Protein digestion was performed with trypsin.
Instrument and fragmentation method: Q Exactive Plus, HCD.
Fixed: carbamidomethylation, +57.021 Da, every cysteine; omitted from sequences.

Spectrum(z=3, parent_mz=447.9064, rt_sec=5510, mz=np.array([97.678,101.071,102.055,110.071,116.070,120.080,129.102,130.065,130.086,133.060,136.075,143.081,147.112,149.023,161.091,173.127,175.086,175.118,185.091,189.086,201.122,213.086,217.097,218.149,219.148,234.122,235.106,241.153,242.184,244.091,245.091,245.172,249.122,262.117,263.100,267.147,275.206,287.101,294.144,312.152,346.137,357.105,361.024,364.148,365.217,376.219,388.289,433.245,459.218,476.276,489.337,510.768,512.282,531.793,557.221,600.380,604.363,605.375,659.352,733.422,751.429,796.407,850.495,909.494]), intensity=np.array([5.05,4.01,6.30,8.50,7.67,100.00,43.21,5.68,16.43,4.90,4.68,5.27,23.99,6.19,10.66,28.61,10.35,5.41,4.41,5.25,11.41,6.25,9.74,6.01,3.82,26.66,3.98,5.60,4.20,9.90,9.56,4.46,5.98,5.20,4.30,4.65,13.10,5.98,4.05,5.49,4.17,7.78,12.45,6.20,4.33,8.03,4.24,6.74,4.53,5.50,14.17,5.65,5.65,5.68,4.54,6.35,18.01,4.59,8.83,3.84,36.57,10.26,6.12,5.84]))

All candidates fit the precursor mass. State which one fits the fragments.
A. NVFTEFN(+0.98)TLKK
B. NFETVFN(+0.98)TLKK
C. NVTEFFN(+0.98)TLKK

B. Ion types: b and y; matched: 8 for A, 11 for B and 8 for C.

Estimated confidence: 0.99
What each peak is:
mz,ion
102.055,imm E
120.080,imm F
129.102,y1-H2O
130.086,y1-NH3
147.112,y1
173.127,int(TV-CO)
201.122,int(TV)
234.122,a2
235.106,int(FN(+0.98)-CO)
242.184,int(LK)
245.091,b2-NH3
245.172,y4²⁺
262.117,b2
263.100,int(FN(+0.98))
275.206,y2
346.137,int(FN(+0.98)T-H2O)
364.148,int(FN(+0.98)T)
376.219,y6²⁺
388.289,y3
476.276,y8²⁺
489.337,y4
531.793,y9-H2O²⁺
604.363,y5
733.422,y6-H2O
751.429,y6
850.495,y7